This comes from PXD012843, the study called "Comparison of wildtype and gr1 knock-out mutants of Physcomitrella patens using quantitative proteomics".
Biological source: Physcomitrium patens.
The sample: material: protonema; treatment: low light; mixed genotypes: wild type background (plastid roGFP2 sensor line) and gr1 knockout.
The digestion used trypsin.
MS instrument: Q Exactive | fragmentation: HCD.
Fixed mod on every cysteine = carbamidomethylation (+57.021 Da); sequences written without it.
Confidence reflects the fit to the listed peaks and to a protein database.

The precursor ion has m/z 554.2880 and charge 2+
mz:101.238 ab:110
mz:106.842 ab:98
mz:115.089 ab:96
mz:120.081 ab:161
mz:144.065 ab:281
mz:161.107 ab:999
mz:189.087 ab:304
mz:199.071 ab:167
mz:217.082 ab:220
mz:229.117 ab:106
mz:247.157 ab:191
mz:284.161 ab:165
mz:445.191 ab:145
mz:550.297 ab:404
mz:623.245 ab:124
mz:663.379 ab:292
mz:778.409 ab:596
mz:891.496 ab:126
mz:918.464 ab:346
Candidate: DTIDIFVER [99%]
Formula: C49H78N12O17 | Error: +0.6 ppm | Intensity explained: 51% | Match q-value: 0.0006 | Source protein: adenine phosphoribosyltransferase (LOC112285734, Q45RT2) | Location: 46-54 | Organism: Physcomitrium patens | Measured neutral mass: 1106.561 Da
Fragment annotation:
m/z 120.08: imm. F
m/z 189.09: a2
m/z 199.07: b2-18
m/z 217.08: b2
m/z 229.12: int(ID)
m/z 445.19: b4
m/z 550.30: y4
m/z 663.38: y5
m/z 778.41: y6
m/z 891.50: y7